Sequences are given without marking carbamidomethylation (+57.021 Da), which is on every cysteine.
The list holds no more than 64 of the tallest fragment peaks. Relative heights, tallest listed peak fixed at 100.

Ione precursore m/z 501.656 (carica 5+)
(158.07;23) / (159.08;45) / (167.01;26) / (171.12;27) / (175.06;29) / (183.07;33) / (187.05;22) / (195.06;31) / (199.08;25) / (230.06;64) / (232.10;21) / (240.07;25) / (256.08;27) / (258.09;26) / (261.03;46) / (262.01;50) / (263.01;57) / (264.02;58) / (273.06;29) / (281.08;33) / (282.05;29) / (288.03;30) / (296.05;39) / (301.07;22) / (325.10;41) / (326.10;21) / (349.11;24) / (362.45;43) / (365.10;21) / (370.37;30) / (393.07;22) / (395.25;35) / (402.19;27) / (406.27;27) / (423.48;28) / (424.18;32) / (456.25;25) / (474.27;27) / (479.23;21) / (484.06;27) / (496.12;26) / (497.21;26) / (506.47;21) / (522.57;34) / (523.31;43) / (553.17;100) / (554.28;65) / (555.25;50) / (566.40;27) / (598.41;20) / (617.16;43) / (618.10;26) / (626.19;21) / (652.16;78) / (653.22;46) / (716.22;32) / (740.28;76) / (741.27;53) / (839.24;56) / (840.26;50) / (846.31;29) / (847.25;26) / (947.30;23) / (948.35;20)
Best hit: TGEKPINVVGGDAASPTGHVGHTM[Oxidation]R
Confidence: confident
Share of listed intensity explained: 17%; Bonds covered: 9 of 24; Measured neutral mass: 2503.244 Da
Peak assignments:
(158.07;23) ? / (159.08;45) b2 / (167.01;26) ? / (171.12;27) ? / (175.06;29) y1 / (183.07;33) ? / (187.05;22) ? / (195.06;31) ? / (199.08;25) ? / (230.06;64) ? / (232.10;21) ? / (240.07;25) ? / (256.08;27) ? / (258.09;26) ? / (261.03;46) ? / (262.01;50) ? / (263.01;57) ? / (264.02;58) ? / (273.06;29) ? / (281.08;33) ? / (282.05;29) ? / (288.03;30) b3 / (296.05;39) ? / (301.07;22) ? / (325.10;41) ? / (326.10;21) ? / (349.11;24) ? / (362.45;43) ? / (365.10;21) ? / (370.37;30) ? / (393.07;22) ? / (395.25;35) ? / (402.19;27) ? / (406.27;27) ? / (423.48;28) ? / (424.18;32) ? / (456.25;25) ? / (474.27;27) ? / (479.23;21) ? / (484.06;27) ? / (496.12;26) b5-NH3 / (497.21;26) ? / (506.47;21) ? / (522.57;34) ? / (523.31;43) ? / (553.17;100) ? / (554.28;65) ? / (555.25;50) ? / (566.40;27) ? / (598.41;20) y11²⁺ / (617.16;43) y5 / (618.10;26) ? / (626.19;21) b6 / (652.16;78) ? / (653.22;46) ? / (716.22;32) y6 / (740.28;76) b7 / (741.27;53) ? / (839.24;56) b8 / (840.26;50) ? / (846.31;29) ? / (847.25;26) ? / (947.30;23) ? / (948.35;20) ?

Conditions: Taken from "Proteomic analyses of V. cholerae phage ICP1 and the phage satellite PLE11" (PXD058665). Species listed for the study: Vibrio cholerae O1 biovar El Tor str. N16961 and Vibrio phage ICP1_2006_E. Recorded for this sample: strain: ICP1_2006_Dha_E deltaCRISPR deltacas2-3; material: purified ICP1 virions; genotype: PLE-negative host; treatment: infection with ICP1_2006_Dha_E deltaCRISPR deltacas2-3 at MOI 2.5. The digest was prepared with trypsin. Peptides were fragmented with HCD and the spectra were recorded on Orbitrap Fusion Lumos. Expect fragment mass errors of up to 0.5 m/z.